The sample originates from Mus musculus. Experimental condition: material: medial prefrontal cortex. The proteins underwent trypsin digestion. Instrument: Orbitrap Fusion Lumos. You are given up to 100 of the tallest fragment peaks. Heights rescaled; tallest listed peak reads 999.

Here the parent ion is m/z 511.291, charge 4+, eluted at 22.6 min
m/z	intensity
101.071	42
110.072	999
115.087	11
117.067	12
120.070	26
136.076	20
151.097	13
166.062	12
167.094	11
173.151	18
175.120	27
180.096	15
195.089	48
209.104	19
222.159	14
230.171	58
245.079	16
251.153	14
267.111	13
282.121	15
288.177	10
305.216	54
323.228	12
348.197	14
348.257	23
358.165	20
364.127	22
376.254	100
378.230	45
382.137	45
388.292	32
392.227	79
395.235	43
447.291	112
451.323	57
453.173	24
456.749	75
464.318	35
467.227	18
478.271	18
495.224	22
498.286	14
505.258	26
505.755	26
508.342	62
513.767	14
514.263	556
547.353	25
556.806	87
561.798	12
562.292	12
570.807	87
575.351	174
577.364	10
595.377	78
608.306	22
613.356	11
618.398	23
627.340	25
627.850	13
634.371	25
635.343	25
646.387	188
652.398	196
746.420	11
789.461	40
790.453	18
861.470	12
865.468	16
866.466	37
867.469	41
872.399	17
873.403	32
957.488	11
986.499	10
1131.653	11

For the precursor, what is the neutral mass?
Neutral mass: 2041.135 Da; formula: (m/z − 1.00728) × 4.

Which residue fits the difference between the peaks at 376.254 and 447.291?
That is a gap of 71.037, so it matches alanine (A) (residue mass 71.037).

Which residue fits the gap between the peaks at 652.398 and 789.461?
The distance between the peaks is 137.063, which fits the residue mass of histidine (H), 137.059.

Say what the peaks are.
| m/z | ion |
|---|---|
| 451.323 | y1 |
| 508.342 | y2 |
| 595.377 | y3 |
| 652.398 | y4 |
| 789.461 | y5 |
| 395.235 | y5^2+ |
| 376.254 | b1 |
| 447.291 | b2 |
| 575.351 | b3 |
| 646.387 | b4 |
| 392.227 | b5^2+ |
| 456.749 | b6^2+ |
| 514.263 | b7^2+ |
| 570.807 | b8^2+ |
| 577.364 | y3-H2O |
| 505.258 | b7-H2O^2+ |
| 505.755 | b7-NH3^2+ |
| 561.798 | b8-H2O^2+ |
| 562.292 | b8-NH3^2+ |
| 348.257 | a1 |
| 547.353 | a3 |
| 167.094 | int HG-CO |
| 195.089 | int HG |
| 209.104 | int AH |
| 245.079 | int ED |
| 251.153 | int IH |
| 267.111 | int HE |
| 282.121 | int HGS |
| 358.165 | int EDI |
| 364.127 | int HED-H2O |
| 382.137 | int HED |
| 453.173 | int AHED |
| 495.224 | int HEDI |
| 101.071 | immonium Q |
| 110.072 | immonium H |
| 305.216 | intact tag |

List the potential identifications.
(tmtpro)-AAQAHEDIIHGSGK(tmtpro)
Estimated probability: 99%
Alternative assignments: none